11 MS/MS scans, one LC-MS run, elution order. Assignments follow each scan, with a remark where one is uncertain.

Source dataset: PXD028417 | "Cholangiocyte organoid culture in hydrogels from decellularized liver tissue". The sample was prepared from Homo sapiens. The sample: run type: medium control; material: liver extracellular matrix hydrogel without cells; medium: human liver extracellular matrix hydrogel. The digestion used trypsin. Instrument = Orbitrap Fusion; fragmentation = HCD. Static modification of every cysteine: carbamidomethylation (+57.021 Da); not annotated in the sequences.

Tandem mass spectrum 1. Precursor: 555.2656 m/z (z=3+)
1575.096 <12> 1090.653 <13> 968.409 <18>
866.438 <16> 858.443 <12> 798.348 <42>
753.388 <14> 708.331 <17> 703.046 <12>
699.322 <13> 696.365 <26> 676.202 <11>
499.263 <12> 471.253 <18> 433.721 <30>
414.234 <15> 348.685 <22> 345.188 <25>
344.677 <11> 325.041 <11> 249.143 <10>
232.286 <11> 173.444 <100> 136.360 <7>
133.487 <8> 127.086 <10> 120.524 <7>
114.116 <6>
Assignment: NGERGGP(+15.99)GGP(+15.99)GPQGPP(+15.99)GK (35%); else none of these (65%)
Fragment ions:
- 798.348: b9
- 433.721: y9++
- 696.365: y7
- 348.685: y7++
- 968.409: b11
- 471.253: y5
- 866.438: y9
- 414.234: y4
- 753.388: y8

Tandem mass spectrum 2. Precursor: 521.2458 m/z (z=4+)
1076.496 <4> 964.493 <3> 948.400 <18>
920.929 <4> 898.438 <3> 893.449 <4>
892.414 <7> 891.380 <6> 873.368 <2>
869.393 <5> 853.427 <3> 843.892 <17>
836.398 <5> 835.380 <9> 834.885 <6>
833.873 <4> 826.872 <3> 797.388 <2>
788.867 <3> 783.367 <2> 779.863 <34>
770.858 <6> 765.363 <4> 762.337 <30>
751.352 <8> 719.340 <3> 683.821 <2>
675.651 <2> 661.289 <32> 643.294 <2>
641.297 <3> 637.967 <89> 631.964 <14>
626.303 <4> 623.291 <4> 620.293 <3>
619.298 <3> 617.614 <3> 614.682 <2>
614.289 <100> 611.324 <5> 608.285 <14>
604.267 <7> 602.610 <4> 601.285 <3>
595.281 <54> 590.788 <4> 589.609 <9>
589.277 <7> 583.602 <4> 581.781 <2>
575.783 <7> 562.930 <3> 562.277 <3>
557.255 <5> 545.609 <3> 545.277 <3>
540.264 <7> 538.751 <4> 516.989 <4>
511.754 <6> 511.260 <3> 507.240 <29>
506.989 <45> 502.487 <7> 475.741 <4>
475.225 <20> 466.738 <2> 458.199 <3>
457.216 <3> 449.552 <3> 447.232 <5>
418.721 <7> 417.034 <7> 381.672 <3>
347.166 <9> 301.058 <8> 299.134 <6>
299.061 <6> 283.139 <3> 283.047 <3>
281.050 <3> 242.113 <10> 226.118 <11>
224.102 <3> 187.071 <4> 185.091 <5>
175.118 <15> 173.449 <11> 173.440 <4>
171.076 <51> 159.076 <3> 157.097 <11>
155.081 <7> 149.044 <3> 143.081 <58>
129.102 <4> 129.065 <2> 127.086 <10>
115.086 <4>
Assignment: GP(+15.99)AGPQGPRGDKGETGEQGDR (70%); else none of these (30%)
Fragment ions:
- 614.289: y18+++
- 637.967: y19+++
- 143.081: a2
- 595.281: y17+++
- 171.076: b2
- 506.989: y20++++
- 779.863: y15++
- 661.289: y6
- 762.337: y7
- 507.240: y20++++ M+1
- 475.225: y4
- 948.400: y9
- 843.892: y16++
- 175.118: y1
- 157.097: internal P(+15.99)A-CO
- 226.118: internal PQ
- 127.086: internal GP-CO
- 242.113: b3
- 347.166: y3
- 835.380: y16-NH3++
- 751.352: y14++
- 604.267: y5
- 892.414: y17++
- 155.081: internal GP
- 770.858: y15-H2O++
- 891.380: y8
- 299.134: b4
- 834.885: y16-H2O++
- 185.091: internal P(+15.99)A
- 611.324: internal PRGDKG
- 187.071: internal GE
- 538.751: y10++
- 516.989: precursor-NH3++++
- 920.929: y18++
- 1076.496: y10
- 159.076: internal TG
- 458.199: y4-NH3
- 562.930: y16+++
- 224.102: b3-H2O
- 381.672: y7++
- 457.216: y4-H2O
- 283.139: internal GPQ
- 675.651: y20+++
- 129.065: internal AG
- 873.368: y8-H2O

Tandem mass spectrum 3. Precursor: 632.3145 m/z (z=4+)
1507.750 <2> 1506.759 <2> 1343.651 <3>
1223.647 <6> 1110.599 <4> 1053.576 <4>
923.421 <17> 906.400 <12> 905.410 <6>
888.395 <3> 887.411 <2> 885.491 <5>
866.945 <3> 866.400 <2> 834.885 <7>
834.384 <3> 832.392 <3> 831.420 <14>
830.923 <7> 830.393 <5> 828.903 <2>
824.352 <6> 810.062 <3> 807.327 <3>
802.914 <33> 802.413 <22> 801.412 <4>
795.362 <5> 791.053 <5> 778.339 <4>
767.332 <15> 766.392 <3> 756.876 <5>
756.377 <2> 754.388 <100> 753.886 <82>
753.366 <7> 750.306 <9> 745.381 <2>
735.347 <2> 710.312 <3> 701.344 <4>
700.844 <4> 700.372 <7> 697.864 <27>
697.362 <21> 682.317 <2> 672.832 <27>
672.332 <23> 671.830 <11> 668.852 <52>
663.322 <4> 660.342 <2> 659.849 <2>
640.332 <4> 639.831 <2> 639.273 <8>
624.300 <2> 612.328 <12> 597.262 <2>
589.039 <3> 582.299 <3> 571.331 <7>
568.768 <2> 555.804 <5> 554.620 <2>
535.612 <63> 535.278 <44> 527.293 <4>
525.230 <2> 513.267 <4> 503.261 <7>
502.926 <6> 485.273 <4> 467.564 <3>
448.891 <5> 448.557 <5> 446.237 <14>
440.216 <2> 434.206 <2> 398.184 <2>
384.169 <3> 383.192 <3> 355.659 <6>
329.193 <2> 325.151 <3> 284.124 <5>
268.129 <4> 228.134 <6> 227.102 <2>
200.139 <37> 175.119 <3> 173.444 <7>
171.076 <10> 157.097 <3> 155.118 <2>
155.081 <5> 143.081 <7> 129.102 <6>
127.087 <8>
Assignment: VGP(+15.99)P(+15.99)GPSGNAGPP(+15.99)GP(+15.99)P(+15.99)GPAGKEGGKGPR (80%); else VGPP(+15.99)GP(+15.99)SGNAGPP(+15.99)GP(+15.99)P(+15.99)GPAGKEGGKGPR (5%); else none of these (15%)
The doubt is over which residue is modified.
Fragment ions for the first candidate:
- 754.388: y16++ M+1
- 753.886: y16++
- 535.612: y17+++ M+1
- 668.852: y14++
- 535.278: y17+++
- 802.914: y17++ M+1
- 697.864: y15++ M+1
- 802.413: y17++
- 697.362: y15++
- 923.421: b11
- 446.237: y14+++
- 831.420: y18++ M+1
- 906.400: b11-NH3
- 612.328: y13++
- 700.372: y7
- 503.261: y16+++ M+1
- 571.331: y6
- 830.923: y18++
- 1223.647: y13
- 905.410: b11-H2O
- 502.926: y16+++
- 129.102: a2
- 555.804: y12++
- 885.491: y9
- 795.362: b9
- 284.124: internal GP(+15.99)P(+15.99)
- 268.129: internal P(+15.99)GP
- 1053.576: y11
- 527.293: y11++
- 1110.599: y12
- 778.339: b9-NH3
- 157.097: b2
- 383.192: b4
- 325.151: internal GPP(+15.99)G
- 175.119: y1
- 329.193: y3
- 1507.750: y16 M+1
- 1506.759: y16
- 659.849: y14-H2O++
- 660.342: y14-NH3++
- 525.230: internal P(+15.99)P(+15.99)GPSG
- 624.300: b7
- 866.400: b10
- 440.216: b5

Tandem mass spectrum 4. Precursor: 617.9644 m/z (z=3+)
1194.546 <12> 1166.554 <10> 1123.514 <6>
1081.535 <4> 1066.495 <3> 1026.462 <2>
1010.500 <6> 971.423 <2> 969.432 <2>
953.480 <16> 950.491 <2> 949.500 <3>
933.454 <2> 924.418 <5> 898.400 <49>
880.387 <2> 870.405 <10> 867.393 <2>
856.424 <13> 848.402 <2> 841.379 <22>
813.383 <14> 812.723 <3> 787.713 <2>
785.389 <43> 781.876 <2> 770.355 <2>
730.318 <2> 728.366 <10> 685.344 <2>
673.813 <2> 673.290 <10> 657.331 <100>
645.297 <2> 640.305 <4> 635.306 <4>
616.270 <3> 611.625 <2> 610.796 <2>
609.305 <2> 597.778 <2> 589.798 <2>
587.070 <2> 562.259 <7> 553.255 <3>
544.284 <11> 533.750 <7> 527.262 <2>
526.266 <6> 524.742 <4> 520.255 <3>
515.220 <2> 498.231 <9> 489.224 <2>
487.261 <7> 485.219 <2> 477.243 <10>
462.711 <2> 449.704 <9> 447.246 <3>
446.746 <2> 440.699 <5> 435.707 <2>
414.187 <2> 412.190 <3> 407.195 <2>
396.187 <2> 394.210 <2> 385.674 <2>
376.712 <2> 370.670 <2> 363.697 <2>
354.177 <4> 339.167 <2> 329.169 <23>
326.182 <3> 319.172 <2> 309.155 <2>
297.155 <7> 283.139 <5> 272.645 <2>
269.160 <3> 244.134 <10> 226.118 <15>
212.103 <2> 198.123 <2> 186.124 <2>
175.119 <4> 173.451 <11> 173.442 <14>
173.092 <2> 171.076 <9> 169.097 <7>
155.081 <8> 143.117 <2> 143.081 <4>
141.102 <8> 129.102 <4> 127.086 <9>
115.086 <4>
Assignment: no confident match

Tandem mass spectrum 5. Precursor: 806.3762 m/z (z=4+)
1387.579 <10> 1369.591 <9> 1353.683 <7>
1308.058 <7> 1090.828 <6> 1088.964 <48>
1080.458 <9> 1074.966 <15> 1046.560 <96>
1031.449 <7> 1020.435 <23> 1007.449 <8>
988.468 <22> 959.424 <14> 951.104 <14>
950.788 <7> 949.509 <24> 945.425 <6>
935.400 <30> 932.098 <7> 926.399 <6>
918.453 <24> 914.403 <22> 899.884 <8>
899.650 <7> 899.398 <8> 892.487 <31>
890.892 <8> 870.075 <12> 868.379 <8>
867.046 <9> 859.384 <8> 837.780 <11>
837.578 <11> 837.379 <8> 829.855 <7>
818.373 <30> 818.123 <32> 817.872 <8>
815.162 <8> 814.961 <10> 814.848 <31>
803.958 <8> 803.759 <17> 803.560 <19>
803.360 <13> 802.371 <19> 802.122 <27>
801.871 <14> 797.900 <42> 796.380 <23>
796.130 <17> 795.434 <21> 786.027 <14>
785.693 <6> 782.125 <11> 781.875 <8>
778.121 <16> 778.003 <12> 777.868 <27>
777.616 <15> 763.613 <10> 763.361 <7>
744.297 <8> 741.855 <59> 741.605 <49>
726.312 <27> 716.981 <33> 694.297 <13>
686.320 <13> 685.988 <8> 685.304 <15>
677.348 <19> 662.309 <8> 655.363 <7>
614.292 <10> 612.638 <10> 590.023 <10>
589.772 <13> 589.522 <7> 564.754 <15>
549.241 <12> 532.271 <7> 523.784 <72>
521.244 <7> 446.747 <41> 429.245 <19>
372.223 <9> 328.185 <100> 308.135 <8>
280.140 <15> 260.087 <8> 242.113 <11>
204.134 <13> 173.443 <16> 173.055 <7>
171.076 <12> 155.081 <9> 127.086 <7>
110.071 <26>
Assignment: DGSP(+15.99)GGKGDRGENGSP(+15.99)GAP(+15.99)GAP(+15.99)GHPGPP(+15.99)GPVGPAGK (30%); else none of these (70%)
Fragment ions:
- 1046.560: y12
- 523.784: y12++
- 741.855: y33++++ M+1
- 741.605: y33++++
- 1088.964: b24++
- 797.900: y18++
- 446.747: y10++
- 814.848: b18++
- 892.487: y10
- 935.400: b21++
- 726.312: b24+++
- 802.122: precursor-NH3++++
- 777.868: y35++++ M+1
- 110.071: H immonium
- 949.509: y11
- 918.453: y21++
- 1020.435: b23++
- 988.468: y33+++
- 795.434: y9
- 429.245: y5
- 677.348: y15++
- 802.371: precursor-NH3++++ M+1
- 778.121: y35++++ M+2
- 777.616: y35++++
- 801.871: precursor-H2O++++
- 694.297: b15++
- 204.134: y2
- 171.076: internal P(+15.99)G
- 870.075: y29+++
- 549.241: internal P(+15.99)GAP(+15.99)GH
- 242.113: internal P(+15.99)GA
- 763.613: y34++++ M+1
- 612.638: y21+++
- 1387.579: b15
- 1080.458: b24-NH3++
- 155.081: internal PG
- 372.223: y4
- 899.884: b20++
- 260.087: b3
- 308.135: internal P(+15.99)GH
- 127.086: internal PG-CO
- 763.361: y34++++
- 532.271: y18+++
- 173.055: b2
- 950.788: y32+++
- 1353.683: y15
- 926.399: b10-NH3

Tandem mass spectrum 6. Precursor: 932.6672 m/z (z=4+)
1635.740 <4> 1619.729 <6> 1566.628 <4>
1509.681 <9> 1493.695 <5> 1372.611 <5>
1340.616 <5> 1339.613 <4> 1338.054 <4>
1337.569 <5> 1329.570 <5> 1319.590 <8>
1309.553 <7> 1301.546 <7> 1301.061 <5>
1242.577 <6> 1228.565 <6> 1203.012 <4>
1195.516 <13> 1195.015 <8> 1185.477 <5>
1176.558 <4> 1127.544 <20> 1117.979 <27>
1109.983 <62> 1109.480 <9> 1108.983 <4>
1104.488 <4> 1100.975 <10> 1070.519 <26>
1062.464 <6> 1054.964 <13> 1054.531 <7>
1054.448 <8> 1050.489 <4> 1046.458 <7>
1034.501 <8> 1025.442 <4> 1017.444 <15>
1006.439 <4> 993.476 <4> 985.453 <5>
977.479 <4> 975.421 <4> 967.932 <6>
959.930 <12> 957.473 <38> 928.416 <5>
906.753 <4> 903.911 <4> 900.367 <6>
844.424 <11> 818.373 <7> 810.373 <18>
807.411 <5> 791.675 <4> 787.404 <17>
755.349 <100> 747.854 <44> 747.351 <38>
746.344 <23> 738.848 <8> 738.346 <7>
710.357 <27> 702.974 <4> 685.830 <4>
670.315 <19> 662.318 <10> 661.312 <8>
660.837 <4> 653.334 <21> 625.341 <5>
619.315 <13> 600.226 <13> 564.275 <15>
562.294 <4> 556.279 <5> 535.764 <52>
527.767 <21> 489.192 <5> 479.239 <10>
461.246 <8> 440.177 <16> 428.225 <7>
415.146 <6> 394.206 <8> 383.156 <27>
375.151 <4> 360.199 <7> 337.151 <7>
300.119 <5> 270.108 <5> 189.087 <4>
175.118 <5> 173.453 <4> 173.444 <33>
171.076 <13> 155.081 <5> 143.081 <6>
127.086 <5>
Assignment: VGDRGPAGPP(+15.99)GGP(+15.99)GDKGDP(+15.99)GEDGQP(+15.99)GPDGP(+15.99)P(+15.99)GPAGTTGQR (70%); else none of these (30%)
Fragment ions:
- 755.349: y16++
- 1109.983: b24++
- 535.764: y11++
- 957.473: y10
- 383.156: internal P(+15.99)GPD
- 710.357: b8
- 1070.519: y11
- 746.344: y16-H2O++
- 653.334: b7
- 1127.544: y12
- 670.315: y14++
- 810.373: b18++
- 787.404: y8
- 440.177: internal P(+15.99)GPDG
- 564.275: y12++
- 1017.444: b22++
- 1195.516: b26++ M+1
- 171.076: internal P(+15.99)G
- 619.315: y6
- 1054.964: y22++
- 600.226: internal P(+15.99)GEDGQ
- 959.930: b21++
- 844.424: y9
- 1100.975: b24-H2O++
- 479.239: y10++
- 1509.681: y16
- 1034.501: b12
- 461.246: y4
- 394.206: y8++
- 1195.015: b26++
- 1319.590: b15
- 661.312: y14-H2O++
- 360.199: y3
- 428.225: b4
- 1619.729: b18
- 415.146: internal DP(+15.99)GE
- 1242.577: y13
- 143.081: internal P(+15.99)G-CO
- 928.416: precursor-NH3++++
- 155.081: internal GP
- 175.118: y1
- 1329.570: b29++
- 1340.616: y14 M+1
- 127.086: internal GP-CO
- 300.119: internal P(+15.99)GE
- 807.411: b9
- 270.108: internal GPD
- 1301.061: b28++
- 625.341: a7
- 977.479: b11
- 562.294: y5
- 1339.613: y14

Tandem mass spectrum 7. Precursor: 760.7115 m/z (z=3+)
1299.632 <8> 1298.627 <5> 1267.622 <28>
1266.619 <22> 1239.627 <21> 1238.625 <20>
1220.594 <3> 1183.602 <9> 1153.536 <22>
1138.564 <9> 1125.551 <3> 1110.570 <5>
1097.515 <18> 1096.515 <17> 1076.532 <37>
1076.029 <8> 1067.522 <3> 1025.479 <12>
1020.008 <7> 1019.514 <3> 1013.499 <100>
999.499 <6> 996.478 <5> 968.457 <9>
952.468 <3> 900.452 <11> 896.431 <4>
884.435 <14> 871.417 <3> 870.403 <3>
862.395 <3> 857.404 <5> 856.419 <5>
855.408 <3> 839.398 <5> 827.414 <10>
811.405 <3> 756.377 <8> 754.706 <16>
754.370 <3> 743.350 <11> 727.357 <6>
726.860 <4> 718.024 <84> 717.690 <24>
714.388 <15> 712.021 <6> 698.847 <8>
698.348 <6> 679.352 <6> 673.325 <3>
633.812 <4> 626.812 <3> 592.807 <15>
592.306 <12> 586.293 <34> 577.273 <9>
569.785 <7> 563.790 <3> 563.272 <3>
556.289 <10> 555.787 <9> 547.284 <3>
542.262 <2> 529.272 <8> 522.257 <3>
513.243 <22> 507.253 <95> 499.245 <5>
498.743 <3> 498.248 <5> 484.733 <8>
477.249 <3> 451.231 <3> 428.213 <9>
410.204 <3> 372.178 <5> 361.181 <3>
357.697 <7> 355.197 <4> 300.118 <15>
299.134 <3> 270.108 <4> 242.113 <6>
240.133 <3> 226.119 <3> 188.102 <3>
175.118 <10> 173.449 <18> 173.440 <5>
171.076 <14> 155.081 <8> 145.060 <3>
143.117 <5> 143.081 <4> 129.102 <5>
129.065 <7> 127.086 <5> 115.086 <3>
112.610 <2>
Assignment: no reliable match

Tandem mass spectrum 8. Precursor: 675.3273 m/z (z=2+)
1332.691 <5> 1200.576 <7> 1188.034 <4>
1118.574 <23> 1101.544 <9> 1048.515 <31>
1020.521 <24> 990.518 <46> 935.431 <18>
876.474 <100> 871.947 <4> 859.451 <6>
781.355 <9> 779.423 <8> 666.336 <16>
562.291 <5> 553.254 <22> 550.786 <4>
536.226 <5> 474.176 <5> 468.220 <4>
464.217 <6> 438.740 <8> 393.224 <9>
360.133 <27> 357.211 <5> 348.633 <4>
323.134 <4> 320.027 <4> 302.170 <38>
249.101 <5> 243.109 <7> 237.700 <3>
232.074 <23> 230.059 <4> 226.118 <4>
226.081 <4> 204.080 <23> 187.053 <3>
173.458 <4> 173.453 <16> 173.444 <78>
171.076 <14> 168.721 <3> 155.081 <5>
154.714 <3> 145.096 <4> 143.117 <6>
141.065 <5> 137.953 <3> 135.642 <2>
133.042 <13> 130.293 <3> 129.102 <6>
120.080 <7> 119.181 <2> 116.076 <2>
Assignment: CAQNPLLCAFR (99%)
Precursor mass error: +1.5 ppm
Fragment ions:
- 876.474: y7
- 990.518: y8
- 360.133: b3
- 204.080: a2
- 232.074: b2
- 1118.574: y9
- 553.254: y4
- 666.336: y5
- 133.042: a1
- 1101.544: y9-NH3
- 393.224: y3
- 438.740: y7++
- 779.423: y6
- 243.109: internal QN
- 120.080: F immonium
- 859.451: y7-NH3
- 474.176: b4
- 536.226: y4-NH3

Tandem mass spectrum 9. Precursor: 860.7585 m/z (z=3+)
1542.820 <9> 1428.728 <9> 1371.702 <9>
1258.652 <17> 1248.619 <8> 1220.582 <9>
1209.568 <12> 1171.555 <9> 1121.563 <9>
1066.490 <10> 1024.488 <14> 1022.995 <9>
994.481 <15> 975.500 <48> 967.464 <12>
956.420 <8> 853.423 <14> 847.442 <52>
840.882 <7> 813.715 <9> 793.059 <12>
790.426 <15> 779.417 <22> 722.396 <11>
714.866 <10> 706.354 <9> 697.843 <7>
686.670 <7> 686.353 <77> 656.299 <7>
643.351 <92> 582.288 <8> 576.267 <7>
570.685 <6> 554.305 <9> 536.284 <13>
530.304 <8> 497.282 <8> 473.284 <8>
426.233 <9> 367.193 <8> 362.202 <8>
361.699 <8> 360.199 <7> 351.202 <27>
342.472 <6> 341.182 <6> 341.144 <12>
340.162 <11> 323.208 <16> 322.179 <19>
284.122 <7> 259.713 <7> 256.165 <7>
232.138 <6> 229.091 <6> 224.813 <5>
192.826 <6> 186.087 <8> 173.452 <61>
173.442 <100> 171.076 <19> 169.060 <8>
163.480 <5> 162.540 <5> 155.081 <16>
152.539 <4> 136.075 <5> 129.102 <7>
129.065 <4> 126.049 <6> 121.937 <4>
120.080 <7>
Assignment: GQPGPVGPQGYNGP(+15.99)P(+15.99)GLQGFP(+15.99)GLQGR (75%); else none of these (25%)
Fragment ions:
- 643.351: y6
- 686.353: y13++
- 847.442: y8
- 975.500: y9
- 351.202: internal PGPV
- 322.179: y6++
- 171.076: internal GP(+15.99)
- 1258.652: y12
- 155.081: internal PG
- 790.426: y7
- 994.481: y19++
- 853.423: y16++
- 536.284: b6
- 341.144: internal GP(+15.99)P(+15.99)G
- 1209.568: b13
- 340.162: b4
- 714.866: y14++
- 706.354: y14-NH3++
- 1371.702: y13
- 1428.728: y14
- 1022.995: y20++
- 530.304: y5
- 582.288: internal P(+15.99)P(+15.99)GLQG
- 169.060: b2-NH3
- 186.087: b2
- 473.284: y4
- 360.199: y3
- 120.080: F immonium
- 284.122: internal GP(+15.99)P(+15.99)
- 232.138: y2
- 136.075: Y immonium

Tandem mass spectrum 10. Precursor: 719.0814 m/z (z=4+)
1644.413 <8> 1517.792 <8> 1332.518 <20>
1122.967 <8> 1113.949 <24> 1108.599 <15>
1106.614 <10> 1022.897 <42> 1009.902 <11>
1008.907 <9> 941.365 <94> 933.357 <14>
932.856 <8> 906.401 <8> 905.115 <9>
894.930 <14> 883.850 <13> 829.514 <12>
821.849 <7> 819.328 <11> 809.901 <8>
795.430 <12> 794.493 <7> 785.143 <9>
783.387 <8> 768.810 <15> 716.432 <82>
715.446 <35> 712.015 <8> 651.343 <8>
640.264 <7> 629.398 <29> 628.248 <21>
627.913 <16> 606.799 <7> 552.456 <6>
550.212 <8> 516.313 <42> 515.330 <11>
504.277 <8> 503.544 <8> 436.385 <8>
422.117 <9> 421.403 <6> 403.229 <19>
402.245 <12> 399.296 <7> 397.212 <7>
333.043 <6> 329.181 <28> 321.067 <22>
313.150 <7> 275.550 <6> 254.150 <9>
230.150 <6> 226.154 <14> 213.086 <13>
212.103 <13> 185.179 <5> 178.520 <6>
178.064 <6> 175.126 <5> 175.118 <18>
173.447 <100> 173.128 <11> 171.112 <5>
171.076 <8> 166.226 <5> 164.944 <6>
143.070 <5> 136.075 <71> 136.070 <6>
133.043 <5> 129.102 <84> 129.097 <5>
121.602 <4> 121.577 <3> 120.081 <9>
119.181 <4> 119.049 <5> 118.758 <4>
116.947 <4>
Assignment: CCTKPESERMPCTEDYLSLILN(+0.98)R (95%)
Precursor mass error: +3.5 ppm
Fragment ions:
- 941.365: b15++
- 716.432: y6
- 136.075: Y immonium
- 516.313: y4
- 1022.897: b16++
- 629.398: y5
- 1113.949: b18-H2O++
- 321.067: b2
- 628.248: b15+++ M+1
- 403.229: y3
- 175.118: y1
- 627.913: b15+++
- 768.810: b12++
- 226.154: internal KP
- 933.357: b15-NH3++ M+1
- 883.850: b14++
- 829.514: y7
- 819.328: b13++
- 422.117: b3
- 932.856: b15-NH3++
- 550.212: b4
- 640.264: b10++
- 230.150: internal TK
- 133.043: a1

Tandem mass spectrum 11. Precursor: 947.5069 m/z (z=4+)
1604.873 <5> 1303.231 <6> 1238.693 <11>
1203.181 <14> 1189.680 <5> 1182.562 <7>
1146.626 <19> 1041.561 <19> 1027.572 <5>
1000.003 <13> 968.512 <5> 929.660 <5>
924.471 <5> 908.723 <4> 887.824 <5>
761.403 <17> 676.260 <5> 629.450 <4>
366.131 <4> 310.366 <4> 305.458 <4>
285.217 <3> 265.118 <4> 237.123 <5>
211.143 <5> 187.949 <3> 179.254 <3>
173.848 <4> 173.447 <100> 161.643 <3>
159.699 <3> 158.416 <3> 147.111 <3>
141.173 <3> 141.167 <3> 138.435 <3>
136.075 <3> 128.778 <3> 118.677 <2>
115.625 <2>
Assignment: DTRLSAEDLVLEGAGLRVSVPLIAQGNSYPSETTVK selected as M+1 (90%)
Fragment ions:
- 1041.561: b20++
- 1146.626: b22++
- 761.403: y7
- 1203.181: b23++
- 1238.693: b24++
- 1182.562: y11
- 887.824: b26+++
- 924.471: y8
- 136.075: Y immonium
- 147.111: y1